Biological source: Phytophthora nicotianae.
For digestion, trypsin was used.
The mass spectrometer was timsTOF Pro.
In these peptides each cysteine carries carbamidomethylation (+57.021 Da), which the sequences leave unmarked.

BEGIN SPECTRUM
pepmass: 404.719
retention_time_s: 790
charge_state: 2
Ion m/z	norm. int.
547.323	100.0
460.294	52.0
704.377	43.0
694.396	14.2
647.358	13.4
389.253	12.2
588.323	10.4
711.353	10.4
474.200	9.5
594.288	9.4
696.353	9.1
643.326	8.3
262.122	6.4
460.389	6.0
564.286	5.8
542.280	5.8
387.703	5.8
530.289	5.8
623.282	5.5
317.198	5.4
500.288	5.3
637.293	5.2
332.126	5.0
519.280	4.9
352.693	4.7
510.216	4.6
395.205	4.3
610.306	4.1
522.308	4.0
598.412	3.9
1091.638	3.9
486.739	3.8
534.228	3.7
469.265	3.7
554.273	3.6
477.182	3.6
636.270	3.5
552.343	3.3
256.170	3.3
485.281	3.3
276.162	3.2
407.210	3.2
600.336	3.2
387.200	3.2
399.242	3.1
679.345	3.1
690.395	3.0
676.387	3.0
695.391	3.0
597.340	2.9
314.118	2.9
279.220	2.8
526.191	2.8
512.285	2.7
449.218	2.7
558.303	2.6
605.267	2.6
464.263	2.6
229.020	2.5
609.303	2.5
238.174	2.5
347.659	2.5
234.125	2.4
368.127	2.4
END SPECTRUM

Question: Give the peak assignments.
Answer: y2 +TR (276.162) | y3 +L (389.253) | y4 +A (460.294) | y5 +S (547.323) | y6 +F (694.396) | b2 +NF (262.122) | y5-NH3 (530.289) | y6-H2O (676.387) | b3-NH3 (332.126) | a2 (234.125)

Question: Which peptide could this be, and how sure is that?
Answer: NFSALTR, probability 0.99

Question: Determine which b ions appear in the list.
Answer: b2.

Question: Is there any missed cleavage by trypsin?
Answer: Count: 0.

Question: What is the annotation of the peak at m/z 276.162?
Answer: Peak at m/z 276.162, assigned y2: the last 2 residues (TR), charge 1+.

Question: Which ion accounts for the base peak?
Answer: The peak at m/z 547.323 is assigned to y5, which represents the last 5 residues (SALTR), charge 1+.